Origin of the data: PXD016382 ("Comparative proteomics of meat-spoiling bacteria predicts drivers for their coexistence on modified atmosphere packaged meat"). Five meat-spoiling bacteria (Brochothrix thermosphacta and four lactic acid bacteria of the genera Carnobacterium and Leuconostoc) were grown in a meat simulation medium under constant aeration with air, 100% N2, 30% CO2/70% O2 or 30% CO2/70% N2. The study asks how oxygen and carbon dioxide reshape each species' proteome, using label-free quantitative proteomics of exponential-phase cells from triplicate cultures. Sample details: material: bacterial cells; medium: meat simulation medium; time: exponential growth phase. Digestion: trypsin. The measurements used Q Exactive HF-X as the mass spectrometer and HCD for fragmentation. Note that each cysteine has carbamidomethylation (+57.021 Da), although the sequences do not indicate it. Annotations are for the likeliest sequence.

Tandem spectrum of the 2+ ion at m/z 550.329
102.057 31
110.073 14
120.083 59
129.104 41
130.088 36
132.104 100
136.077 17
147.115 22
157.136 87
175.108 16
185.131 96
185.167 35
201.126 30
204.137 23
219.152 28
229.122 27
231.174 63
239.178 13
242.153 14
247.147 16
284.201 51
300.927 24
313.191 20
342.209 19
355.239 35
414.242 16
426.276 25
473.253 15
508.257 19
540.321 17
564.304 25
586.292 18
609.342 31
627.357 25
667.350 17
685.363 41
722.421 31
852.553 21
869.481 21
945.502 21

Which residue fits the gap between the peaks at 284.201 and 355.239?
The spacing of 71.038 matches alanine (A), whose residue mass is 71.037.

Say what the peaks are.
132.104 (y1 +I), 231.174 (y2 +V), 185.131 (b2 +AI), 284.201 (b3 +V), 355.239 (b4 +A), 426.276 (b5 +A), 540.321 (b7 +GG), 627.357 (b8 +S), 869.481 (b10 +IE), 342.209 (y3-H2O), 609.342 (b8-H2O), 157.136 (a2), 201.126 (internal-SI), 229.122 (internal-EV), 242.153 (internal-VAA), 102.057 (immonium E)

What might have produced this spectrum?
AIVAAGGSIEVI
Chance of being right: 99%

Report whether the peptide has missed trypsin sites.
Missed cleavages: none.